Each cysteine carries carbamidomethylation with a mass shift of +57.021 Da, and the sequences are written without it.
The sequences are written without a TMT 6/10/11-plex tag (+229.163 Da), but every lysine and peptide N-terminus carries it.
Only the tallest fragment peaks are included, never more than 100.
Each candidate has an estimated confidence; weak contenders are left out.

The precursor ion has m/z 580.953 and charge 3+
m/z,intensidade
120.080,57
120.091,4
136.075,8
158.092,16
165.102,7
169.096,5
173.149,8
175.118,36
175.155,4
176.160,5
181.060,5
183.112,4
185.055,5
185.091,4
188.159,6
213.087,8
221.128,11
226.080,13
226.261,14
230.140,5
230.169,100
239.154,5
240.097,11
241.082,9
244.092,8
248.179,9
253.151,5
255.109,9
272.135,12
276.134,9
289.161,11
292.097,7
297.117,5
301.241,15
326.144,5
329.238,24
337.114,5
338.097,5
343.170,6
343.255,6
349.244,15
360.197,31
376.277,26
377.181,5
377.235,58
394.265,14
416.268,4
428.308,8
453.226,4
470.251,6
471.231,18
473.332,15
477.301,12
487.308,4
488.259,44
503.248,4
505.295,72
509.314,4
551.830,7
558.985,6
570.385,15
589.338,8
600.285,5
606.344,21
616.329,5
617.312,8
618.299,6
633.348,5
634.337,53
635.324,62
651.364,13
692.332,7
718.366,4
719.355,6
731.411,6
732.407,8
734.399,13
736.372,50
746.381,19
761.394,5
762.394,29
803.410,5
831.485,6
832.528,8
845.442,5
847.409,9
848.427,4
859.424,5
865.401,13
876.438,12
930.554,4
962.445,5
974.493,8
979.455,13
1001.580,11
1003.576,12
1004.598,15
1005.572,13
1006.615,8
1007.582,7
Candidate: FQEQNETFQANR (99%)
Monoisotopic mass: 1739.8430 Da; Intensity explained: 59%; Bond coverage: 11 of 11; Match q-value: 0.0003; From protein: Golgin subfamily A member 1 (GOLGA1, Q92805); Protein positions: 106-117; Order not shown by the fragments: none
Ions assigned:
immonium F 120.080
y_1-NH3+ 158.092
y_1+ 175.118
int NE-H2O 226.080
cleaved tag 230.169
int NE 244.092
y_2-NH3+ 272.135
int FQ 276.134
y_2+ 289.161
y_3-NH3+ 343.170
a_1+ 349.244
y_3+ 360.197
int TFQ 377.181
b_1+ 377.235
y_4-NH3+ 471.231
a_2+ 477.301
y_4+ 488.259
b_2+ 505.295
a_3+ 606.344
b_3-H2O+ 616.329
b_3-NH3+ 617.312
y_5-NH3+ 618.299
b_3+ 634.337
y_5+ 635.324
y_6-H2O+ 718.366
a_4+ 734.399
y_6+ 736.372
b_4+ 762.394
y_7-H2O+ 847.409
b_5+ 876.438
y_8+ 979.455

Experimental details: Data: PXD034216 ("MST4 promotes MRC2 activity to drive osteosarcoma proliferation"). The sample is from Homo sapiens. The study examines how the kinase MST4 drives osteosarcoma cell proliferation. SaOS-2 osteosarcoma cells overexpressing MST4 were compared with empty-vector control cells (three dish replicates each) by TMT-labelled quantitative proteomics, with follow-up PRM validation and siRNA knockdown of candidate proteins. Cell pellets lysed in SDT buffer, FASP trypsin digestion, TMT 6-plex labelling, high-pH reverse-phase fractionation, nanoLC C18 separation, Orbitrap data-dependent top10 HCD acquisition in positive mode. The sample: strain: SaOS-2; material: osteosarcoma cells; tmt mix: MST4 overexpression and empty vector control, three replicates each. Peptides were produced with trypsin as the protease. Peptides were fragmented with HCD and the spectra were recorded on Orbitrap Fusion.